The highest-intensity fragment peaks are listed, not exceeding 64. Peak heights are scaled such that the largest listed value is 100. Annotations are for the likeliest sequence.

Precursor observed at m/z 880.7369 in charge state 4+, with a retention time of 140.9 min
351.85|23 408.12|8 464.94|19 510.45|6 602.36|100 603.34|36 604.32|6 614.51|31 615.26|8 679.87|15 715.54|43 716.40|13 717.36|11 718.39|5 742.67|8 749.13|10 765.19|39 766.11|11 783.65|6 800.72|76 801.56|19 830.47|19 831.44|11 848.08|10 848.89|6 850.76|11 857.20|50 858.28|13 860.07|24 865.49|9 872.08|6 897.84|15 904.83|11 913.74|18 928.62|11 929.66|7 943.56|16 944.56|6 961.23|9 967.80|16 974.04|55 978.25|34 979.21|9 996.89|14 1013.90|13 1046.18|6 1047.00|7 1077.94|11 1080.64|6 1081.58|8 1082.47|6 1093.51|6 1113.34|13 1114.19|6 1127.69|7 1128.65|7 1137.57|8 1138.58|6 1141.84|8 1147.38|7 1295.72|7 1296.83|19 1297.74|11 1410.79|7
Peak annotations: 602.36 y6, 830.47 y8, 943.56 y9, 1080.64 y10, 1137.57 y11, 1295.72 y13, 783.65 y16^2, 848.08 y17^2, 904.83 y18^2, 961.23 y19^2, 996.89 y20^2, 1046.18 y21^2, 1081.58 y22^2, 1147.38 y23^2, 1296.83 y26^2, 351.85 b2^2, 928.62 b4, 464.94 b4^2, 614.51 b7^2, 679.87 b8^2, 715.54 b9^2, 800.72 b11^2, 857.20 b12^2, 913.74 b13^2, 978.25 b14^2, 1013.90 b15^2, 1077.94 b16^2, 1113.34 b17^2, 1141.84 b18^2, 860.07 b21^3, 897.84 b22^3, 765.19 b10^2 or y23^3, 603.34 y6 isotope, 831.44 y8 isotope, 929.66 b4 isotope, 944.56 y9 isotope, 1138.58 y11 isotope
Top candidate: [TMT6plex]-K[TMT6plex]DLLPSDMAVALLEAQAGTGHIIDPATSAR (prob. 0.99)
Mods: a TMT 6/10/11-plex tag on the N-terminus and a TMT 6/10/11-plex tag on K1
Calculated monoisotopic mass: 3518.9172 Da
Share of listed intensity explained: 72%
Backbone bonds with an ion: 19 of 29
Source protein: Plectin (PLEC, Q15149)
Measured neutral mass: 3518.918 Da
Order taken from the database: K1-D2, P5-D7, I23-D24, P25-R30

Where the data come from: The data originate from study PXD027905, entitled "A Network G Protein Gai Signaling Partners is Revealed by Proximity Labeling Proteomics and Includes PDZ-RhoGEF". The biological material was derived from Homo sapiens. The study used BioID2 proximity labeling in intact cells to find proteins that selectively interact with the GTP-bound (active) form of Gαi1. Biotinylated proteins from cells expressing BioID2-tagged Gαi1 constructs, including a constitutively active mutant, were compared by TMT 10-plex quantitative proteomics. All conditions are multiplexed in one pooled, fractionated sample. The digestion used trypsin. Instrument used: Orbitrap Fusion. Fragmentation used: CID. MS2 resolution: low (0.5 m/z tolerance).